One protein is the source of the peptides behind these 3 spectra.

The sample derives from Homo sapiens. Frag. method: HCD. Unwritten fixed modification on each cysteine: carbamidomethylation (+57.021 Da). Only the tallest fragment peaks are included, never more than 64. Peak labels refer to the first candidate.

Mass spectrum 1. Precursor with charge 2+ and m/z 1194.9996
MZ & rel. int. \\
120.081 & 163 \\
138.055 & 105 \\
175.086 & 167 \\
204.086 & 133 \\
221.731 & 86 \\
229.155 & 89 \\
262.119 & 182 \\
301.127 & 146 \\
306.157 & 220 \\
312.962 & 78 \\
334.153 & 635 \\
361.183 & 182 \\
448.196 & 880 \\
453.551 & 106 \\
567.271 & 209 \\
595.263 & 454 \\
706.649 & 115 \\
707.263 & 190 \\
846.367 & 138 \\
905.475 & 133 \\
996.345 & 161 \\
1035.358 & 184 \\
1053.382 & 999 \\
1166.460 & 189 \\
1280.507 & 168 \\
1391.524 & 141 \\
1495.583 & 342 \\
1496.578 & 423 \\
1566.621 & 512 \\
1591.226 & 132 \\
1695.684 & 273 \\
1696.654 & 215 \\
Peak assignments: y6 707.263 | y9 996.345 | y10 1053.382 | y11 1166.460 | y12 1280.507 | y14 1495.583 | y15 1566.621 | y16 1695.684 | b2 334.153 | b3 448.196 | b4 595.263 | y10-H2O 1035.358 | y13-NH3 1391.524 | a2 306.157 | a4 567.271 | NF internal 262.119 | WN internal 301.127 | NFV internal 361.183 | imm(F) 120.081 | y14 iso1 1496.578
Best hit: FWNFVEASQNIGSSDHDGTDY
Match confidence: 0.99

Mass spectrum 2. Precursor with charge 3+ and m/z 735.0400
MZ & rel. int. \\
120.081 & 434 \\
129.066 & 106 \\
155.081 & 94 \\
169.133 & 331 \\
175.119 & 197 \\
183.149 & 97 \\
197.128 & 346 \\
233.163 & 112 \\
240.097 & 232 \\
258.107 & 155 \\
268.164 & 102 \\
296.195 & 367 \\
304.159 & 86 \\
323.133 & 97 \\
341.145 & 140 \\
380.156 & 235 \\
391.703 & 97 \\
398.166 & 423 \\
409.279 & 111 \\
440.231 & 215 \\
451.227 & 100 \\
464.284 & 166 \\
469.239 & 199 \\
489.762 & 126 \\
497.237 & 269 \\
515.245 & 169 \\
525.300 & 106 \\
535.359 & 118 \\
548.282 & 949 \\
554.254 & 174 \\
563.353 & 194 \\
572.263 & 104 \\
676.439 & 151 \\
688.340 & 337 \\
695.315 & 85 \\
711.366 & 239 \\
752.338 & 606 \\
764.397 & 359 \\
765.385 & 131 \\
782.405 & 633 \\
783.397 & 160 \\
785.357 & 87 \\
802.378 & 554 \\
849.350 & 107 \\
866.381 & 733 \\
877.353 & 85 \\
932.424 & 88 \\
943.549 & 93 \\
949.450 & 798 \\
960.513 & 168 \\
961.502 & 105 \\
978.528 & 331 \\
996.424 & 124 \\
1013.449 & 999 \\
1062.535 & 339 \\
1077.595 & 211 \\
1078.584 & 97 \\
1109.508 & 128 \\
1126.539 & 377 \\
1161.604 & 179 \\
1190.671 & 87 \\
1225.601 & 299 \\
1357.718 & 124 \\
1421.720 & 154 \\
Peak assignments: y1 175.119 | y2 304.159 | y3 451.227 | y4 548.282 | y5 695.315 | y6 752.338 | y7 866.381 | y8 1013.449 | y9 1126.539 | y10 1225.601 | y12 1421.720 | y12++ 711.366 | b2 258.107 | b5 515.245 | b6 572.263 | b8 782.405 | b10 978.528 | b11 1077.595 | b12 1190.671 | y6-CH4SO 688.340 | y7-CH4SO 802.378 | y7-NH3 849.350 | y8-CH4SO 949.450 | y8-NH3 996.424 | y9-CH4SO 1062.535 | y9-NH3 1109.508 | y10-CH4SO 1161.604 | y12-CH4SO 1357.718 | b2-H2O 240.097 | b3-H2O 341.145 | b4-H2O 398.166 | b5-H2O 497.237 | b6-H2O 554.254 | b8-H2O 764.397 | b8-NH3 765.385 | b10-H2O 960.513 | b10-NH3 961.502 | GP internal 155.081 | PV-CO internal 169.133 | PV internal 197.128 | GPL internal 268.164 | PVV internal 296.195 | LPVV internal 409.279 | imm(F) 120.081
Best hit: EQTGVGPLPVVLFNGM[Oxidation]PFER
Match confidence: 0.90

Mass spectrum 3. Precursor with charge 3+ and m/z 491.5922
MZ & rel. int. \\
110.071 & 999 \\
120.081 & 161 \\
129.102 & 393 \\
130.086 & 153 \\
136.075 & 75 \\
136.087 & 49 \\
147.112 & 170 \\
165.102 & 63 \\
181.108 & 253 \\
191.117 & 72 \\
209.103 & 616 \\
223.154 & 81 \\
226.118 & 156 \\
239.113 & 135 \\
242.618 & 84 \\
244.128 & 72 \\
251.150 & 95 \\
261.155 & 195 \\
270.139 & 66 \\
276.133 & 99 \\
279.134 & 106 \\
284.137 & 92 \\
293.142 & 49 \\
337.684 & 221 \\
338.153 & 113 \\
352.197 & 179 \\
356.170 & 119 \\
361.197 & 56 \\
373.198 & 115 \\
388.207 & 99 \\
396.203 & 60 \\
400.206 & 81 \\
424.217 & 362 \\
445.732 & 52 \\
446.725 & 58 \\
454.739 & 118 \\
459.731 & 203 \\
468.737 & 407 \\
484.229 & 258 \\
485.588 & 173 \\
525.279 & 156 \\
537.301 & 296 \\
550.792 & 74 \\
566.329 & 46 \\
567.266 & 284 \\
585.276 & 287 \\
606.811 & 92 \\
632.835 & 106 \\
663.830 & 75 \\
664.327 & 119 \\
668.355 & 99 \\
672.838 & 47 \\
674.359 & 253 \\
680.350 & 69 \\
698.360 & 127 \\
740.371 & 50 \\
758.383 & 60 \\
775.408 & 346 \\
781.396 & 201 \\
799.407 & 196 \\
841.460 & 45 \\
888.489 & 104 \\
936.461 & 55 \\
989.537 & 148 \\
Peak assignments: y1 147.112 | y2 261.155 | y3 424.217 | y4 537.301 | y5 674.359 | y5++ 337.684 | y6 775.408 | y6++ 388.207 | y7 888.489 | y8 989.537 | y10++ 632.835 | y11++ 668.355 | b2 209.103 | b3 356.170 | b4 484.229 | b4++ 242.618 | b5 585.276 | b5++ 293.142 | b6 698.360 | b7 799.407 | b7++ 400.206 | b8 936.461 | b8++ 468.737 | b9++ 525.279 | b10++ 606.811 | b11++ 663.830 | y1-H2O 129.102 | y1-NH3 130.086 | y2-NH3 244.128 | y6-NH3 758.383 | y9-NH3++ 550.792 | b5-H2O 567.266 | b5-H2O++ 284.137 | b6-H2O 680.350 | b7-H2O 781.396 | b8-H2O++ 459.731 | a2 181.108 | precursor-H2O+++ 485.588 | HI-CO internal 223.154 | TH internal 239.113 | HI internal 251.150 | FQ internal 276.133 | LTH internal 352.197 | imm(H) 110.071 | imm(F) 120.081 | imm(Y) 136.075 | b11++ iso1 664.327
Best hit: HAFQTLTHIYNK
Match confidence: 0.99

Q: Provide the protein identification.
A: UDP-glucose:glycoprotein glucosyltransferase 1 (UGGT1, Q9NYU2).